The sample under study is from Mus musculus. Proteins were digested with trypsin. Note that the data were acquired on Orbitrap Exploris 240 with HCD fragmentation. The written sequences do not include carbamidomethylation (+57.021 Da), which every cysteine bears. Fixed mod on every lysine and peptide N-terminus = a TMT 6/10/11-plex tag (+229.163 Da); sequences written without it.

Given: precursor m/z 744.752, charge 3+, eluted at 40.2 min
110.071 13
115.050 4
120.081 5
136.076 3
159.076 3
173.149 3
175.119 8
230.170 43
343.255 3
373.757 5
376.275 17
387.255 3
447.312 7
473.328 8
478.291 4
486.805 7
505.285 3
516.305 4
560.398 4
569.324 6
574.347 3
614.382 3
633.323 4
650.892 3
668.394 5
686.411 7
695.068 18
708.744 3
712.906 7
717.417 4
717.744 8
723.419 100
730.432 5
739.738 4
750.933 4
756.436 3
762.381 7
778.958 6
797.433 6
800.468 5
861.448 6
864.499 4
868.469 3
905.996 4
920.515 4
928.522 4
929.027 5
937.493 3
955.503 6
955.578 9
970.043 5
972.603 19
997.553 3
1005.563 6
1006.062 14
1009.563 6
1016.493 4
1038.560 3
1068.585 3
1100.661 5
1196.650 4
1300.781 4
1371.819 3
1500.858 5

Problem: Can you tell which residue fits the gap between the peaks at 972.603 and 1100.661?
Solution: The spacing comes out at 128.058. That corresponds to glutamine (Q), residue mass 128.059.

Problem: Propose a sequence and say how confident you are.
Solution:
  M[+15.9949]QQVEASLQPETLRK (0.99)

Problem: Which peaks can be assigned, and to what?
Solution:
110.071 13 unknown
115.050 4 unknown
120.081 5 unknown
136.076 3 unknown
159.076 3 unknown
173.149 3 unknown
175.119 8 unknown
230.170 43 tag ion
343.255 3 unknown
373.757 5 y4++
376.275 17 y1+
387.255 3 unknown
447.312 7 unknown
473.328 8 unknown
478.291 4 y6-NH3++
486.805 7 y6++
505.285 3 unknown
516.305 4 unknown
560.398 4 unknown
569.324 6 b3-CH4SO+
574.347 3 unknown
614.382 3 unknown
633.323 4 b3+
650.892 3 y9++
668.394 5 b4-CH4SO+
686.411 7 y10++
695.068 18 unknown
708.744 3 unknown
712.906 7 unknown
717.417 4 unknown
717.744 8 unknown
723.419 100 precursor-CH4SO+++
730.432 5 unknown
739.738 4 unknown
750.933 4 y11++
756.436 3 unknown
762.381 7 unknown
778.958 6 unknown
797.433 6 b5-CH4SO+
800.468 5 y12++
861.448 6 unknown
864.499 4 y13++
868.469 3 b6-CH4SO+
905.996 4 unknown
920.515 4 unknown
928.522 4 y14++
929.027 5 y14++ iso1
937.493 3 unknown
955.503 6 b7-CH4SO+
955.578 9 y6-NH3+
970.043 5 unknown
972.603 19 y6+
997.553 3 unknown
1005.563 6 unknown
1006.062 14 unknown
1009.563 6 unknown
1016.493 4 unknown
1038.560 3 unknown
1068.585 3 b8-CH4SO+
1100.661 5 y7+
1196.650 4 b9-CH4SO+
1300.781 4 y9+
1371.819 3 y10+
1500.858 5 y11+